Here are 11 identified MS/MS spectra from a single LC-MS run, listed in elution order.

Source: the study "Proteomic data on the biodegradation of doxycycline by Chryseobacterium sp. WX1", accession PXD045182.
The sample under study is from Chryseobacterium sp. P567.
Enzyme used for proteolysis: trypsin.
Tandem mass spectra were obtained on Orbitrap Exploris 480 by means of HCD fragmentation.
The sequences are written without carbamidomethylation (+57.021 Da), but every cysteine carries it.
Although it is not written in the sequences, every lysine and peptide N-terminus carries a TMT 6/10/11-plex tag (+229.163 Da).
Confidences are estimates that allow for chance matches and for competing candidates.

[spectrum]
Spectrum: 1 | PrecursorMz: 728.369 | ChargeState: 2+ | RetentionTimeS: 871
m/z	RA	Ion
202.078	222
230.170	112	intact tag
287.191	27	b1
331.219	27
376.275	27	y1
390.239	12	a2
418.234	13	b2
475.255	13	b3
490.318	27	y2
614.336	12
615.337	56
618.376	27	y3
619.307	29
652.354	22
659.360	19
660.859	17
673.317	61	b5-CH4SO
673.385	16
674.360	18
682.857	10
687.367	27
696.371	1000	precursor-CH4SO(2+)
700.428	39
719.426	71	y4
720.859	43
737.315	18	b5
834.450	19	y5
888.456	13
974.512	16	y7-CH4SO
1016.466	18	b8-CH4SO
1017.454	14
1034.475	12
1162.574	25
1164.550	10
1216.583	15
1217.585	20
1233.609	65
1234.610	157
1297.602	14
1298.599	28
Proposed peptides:
- GMGM[+15.9949]DTQNK: 0.90
Calculated mass: 1454.7263 Da
Intensity explained: 61%
Order not shown by the fragments: none

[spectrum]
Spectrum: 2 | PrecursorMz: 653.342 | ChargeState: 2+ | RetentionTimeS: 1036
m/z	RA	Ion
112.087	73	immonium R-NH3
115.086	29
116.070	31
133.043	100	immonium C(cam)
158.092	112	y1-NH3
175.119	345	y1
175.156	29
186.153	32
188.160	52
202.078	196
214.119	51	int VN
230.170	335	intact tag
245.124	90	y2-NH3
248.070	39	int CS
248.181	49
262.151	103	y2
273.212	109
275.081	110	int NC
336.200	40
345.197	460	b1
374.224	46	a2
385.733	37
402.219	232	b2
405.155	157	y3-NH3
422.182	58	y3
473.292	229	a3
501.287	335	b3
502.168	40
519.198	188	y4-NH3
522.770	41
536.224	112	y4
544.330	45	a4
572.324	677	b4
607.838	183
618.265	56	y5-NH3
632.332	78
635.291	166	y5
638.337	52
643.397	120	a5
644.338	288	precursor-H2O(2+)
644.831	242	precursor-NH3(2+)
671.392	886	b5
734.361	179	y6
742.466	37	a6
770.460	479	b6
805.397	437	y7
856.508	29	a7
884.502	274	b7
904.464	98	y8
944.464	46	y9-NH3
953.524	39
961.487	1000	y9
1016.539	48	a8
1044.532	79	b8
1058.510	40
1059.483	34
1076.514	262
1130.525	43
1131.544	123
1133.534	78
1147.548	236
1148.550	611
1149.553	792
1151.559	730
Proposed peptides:
- DGVAVVNCSR: 0.99
Calculated mass: 1304.6710 Da
Intensity explained: 68%
Order not shown by the fragments: none

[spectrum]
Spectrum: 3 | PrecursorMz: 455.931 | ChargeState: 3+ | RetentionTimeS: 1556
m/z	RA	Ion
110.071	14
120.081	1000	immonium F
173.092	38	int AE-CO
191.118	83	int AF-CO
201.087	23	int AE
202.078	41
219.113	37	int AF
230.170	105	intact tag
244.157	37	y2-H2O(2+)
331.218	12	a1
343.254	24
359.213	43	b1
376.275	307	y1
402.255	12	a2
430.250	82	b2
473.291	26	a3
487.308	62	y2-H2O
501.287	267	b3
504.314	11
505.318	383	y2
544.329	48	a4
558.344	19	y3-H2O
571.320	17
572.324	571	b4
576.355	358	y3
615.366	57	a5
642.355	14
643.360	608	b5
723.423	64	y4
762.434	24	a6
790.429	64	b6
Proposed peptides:
- EAAAAFAEK: 0.99
Calculated mass: 1364.7706 Da
Intensity explained: 97%
Order not shown by the fragments: none

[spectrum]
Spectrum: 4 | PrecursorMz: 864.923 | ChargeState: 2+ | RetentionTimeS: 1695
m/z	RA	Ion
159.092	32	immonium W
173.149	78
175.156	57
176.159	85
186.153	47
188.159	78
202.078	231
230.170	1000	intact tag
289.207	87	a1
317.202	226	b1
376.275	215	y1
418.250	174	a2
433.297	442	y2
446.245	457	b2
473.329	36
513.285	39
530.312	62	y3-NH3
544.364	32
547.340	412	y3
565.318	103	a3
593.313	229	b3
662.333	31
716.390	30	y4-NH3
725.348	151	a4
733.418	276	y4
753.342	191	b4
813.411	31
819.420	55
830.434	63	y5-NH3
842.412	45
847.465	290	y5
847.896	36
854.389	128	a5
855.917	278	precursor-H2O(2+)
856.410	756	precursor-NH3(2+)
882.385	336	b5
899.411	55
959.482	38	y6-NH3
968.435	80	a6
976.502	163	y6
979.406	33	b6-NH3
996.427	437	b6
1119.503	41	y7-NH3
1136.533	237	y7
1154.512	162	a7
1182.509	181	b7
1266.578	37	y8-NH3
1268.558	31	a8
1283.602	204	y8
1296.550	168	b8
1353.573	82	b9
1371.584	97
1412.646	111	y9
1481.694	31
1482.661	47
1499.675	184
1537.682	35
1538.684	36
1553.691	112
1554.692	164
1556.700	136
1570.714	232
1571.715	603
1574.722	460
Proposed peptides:
- SEFCENWNGK: 0.99
Calculated mass: 1727.8343 Da
Intensity explained: 72%
Order not shown by the fragments: none

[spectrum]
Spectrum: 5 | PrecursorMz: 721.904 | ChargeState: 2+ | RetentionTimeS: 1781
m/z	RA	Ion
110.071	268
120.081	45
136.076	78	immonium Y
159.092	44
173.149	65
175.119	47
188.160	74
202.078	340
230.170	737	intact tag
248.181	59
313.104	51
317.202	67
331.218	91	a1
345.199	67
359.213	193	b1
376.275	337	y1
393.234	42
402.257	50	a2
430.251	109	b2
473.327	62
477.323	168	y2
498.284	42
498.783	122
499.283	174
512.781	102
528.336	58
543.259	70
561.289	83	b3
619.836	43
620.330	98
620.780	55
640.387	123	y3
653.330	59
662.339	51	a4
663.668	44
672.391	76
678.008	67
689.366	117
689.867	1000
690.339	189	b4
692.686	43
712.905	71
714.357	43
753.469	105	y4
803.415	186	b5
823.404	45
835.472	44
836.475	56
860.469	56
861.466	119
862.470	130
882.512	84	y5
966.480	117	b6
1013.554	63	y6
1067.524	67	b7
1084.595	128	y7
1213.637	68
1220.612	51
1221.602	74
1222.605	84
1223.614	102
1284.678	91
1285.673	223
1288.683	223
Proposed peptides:
- EAMELYTK: 0.99
Calculated mass: 1441.7892 Da
Intensity explained: 38%
Order not shown by the fragments: none

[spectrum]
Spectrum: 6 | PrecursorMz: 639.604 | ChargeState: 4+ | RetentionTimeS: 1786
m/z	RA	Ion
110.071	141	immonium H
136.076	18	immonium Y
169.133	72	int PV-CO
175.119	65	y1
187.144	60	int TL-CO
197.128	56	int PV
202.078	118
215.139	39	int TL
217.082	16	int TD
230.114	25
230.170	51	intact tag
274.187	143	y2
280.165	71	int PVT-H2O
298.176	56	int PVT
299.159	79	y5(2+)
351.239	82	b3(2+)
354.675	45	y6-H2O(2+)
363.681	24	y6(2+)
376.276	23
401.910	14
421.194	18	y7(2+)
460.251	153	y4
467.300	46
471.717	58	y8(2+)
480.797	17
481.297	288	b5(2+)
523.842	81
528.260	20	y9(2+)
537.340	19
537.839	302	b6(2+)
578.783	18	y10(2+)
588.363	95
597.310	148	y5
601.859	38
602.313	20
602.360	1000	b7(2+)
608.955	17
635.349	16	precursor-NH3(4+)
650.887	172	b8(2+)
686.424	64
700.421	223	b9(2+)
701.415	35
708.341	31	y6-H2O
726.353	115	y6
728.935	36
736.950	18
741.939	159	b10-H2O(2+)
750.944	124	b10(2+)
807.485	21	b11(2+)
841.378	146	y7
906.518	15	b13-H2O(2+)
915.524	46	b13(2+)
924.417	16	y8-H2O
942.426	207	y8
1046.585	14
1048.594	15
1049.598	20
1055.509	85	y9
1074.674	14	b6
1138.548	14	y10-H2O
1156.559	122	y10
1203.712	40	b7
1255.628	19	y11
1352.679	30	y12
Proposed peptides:
- GGKPYLEPVTLTDEHGEVR: 0.99
Calculated mass: 2554.3797 Da
Intensity explained: 87%
Order not shown by the fragments: G1-K3, P4-Y5, G16-E17

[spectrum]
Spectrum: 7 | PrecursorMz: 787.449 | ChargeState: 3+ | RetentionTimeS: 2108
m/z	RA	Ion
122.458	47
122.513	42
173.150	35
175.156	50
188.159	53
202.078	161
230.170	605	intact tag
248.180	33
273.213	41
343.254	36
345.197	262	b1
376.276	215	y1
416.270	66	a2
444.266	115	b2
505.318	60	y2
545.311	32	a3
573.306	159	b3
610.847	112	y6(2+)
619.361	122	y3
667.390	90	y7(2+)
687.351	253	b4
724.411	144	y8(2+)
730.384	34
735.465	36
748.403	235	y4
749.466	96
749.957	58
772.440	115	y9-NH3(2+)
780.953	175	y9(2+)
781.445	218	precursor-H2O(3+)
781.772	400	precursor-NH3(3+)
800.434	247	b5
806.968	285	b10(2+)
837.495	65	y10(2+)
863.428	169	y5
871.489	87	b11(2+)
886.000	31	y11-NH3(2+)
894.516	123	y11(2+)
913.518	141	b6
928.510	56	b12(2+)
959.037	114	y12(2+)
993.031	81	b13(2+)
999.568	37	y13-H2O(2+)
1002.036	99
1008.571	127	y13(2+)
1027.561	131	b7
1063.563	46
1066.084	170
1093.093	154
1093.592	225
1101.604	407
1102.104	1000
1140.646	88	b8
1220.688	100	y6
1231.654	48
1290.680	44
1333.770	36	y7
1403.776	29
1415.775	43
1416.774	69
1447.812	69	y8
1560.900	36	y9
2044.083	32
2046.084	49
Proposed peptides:
- DVENILNIKDENEK: 0.85
- DVENLLNIKDENEK: 0.15
The I/L forms fit the peaks equally well.
Calculated mass: 2359.3203 Da
Intensity explained: 63%
Order not shown by the fragments: none

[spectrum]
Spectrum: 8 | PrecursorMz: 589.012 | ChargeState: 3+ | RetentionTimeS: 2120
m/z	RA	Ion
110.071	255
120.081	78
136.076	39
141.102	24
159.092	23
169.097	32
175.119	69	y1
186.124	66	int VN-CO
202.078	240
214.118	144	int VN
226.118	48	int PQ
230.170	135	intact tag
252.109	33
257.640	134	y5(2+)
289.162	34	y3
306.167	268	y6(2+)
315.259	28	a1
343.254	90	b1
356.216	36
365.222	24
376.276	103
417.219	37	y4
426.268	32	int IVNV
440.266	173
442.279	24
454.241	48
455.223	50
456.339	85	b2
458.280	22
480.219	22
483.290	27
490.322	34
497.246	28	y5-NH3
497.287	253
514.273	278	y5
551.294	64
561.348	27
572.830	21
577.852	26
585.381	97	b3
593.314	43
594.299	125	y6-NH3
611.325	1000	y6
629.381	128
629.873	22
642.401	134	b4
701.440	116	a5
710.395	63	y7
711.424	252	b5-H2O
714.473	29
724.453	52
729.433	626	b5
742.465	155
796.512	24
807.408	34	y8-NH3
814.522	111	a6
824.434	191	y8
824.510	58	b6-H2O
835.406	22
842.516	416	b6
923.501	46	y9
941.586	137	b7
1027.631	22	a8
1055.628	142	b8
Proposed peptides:
- LLEGSIVNVPPQGGR: 0.99
Calculated mass: 1764.0097 Da
Intensity explained: 70%
Order not shown by the fragments: none

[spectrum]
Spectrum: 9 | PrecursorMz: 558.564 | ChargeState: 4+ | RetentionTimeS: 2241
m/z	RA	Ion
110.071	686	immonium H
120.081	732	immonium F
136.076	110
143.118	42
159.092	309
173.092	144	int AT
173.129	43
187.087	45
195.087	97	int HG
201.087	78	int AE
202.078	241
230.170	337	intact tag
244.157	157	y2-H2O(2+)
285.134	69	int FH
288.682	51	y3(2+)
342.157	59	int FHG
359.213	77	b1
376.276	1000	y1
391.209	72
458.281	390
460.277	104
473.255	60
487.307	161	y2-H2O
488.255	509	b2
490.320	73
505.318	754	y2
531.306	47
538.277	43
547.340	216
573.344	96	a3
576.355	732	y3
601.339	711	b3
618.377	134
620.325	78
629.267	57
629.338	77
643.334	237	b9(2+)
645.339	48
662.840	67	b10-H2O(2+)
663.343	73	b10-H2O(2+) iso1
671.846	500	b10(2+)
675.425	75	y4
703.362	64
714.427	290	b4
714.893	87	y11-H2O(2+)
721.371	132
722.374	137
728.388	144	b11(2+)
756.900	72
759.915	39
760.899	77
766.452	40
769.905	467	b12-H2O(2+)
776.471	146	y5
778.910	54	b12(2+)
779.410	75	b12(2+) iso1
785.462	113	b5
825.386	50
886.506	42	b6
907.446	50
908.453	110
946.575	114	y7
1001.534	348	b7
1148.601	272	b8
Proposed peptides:
- EELLATDFHGITVAEK: 0.99
Calculated mass: 2230.2251 Da
Intensity explained: 76%
Order not shown by the fragments: none

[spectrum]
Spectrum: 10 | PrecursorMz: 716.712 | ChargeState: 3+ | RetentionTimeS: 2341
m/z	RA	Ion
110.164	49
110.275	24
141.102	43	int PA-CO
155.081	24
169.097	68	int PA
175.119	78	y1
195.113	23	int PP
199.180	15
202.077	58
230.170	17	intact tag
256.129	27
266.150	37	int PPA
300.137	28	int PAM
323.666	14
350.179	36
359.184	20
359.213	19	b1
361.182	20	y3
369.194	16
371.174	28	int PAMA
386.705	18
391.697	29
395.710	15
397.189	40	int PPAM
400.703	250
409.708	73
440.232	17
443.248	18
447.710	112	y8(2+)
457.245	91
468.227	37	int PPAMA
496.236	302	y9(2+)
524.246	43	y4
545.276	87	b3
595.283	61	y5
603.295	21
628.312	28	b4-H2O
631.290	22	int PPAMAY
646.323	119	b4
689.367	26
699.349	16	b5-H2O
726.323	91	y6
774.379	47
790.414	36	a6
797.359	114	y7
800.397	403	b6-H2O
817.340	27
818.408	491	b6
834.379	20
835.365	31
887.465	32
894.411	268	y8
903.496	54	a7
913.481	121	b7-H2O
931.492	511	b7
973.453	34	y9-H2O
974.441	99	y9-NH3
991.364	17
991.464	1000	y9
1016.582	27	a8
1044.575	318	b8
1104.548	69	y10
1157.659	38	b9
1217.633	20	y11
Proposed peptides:
- EGETATLLIPPAMAYGER: 0.99
Calculated mass: 2147.1135 Da
Intensity explained: 83%
Order not shown by the fragments: G2-E3, A5-T6, G16-E17

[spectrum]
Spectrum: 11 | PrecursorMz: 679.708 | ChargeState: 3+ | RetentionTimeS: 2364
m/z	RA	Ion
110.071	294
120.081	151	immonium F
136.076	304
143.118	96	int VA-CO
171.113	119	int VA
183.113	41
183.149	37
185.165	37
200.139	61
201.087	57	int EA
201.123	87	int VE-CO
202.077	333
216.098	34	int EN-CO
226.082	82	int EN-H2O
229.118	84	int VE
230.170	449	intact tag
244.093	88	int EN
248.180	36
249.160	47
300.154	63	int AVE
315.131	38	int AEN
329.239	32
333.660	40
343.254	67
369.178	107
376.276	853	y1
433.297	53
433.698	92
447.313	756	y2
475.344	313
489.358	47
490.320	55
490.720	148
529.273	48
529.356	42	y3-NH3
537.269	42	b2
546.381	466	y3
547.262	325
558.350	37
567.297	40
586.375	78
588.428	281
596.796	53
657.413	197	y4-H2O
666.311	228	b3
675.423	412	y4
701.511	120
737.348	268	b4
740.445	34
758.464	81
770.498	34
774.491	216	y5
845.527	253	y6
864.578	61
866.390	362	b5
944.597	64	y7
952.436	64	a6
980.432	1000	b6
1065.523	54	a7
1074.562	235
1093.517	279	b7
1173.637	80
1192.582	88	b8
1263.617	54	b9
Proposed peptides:
- FCEAENIVAVEVAK: 0.99
Calculated mass: 2036.1018 Da
Intensity explained: 66%
Order not shown by the fragments: F1-C2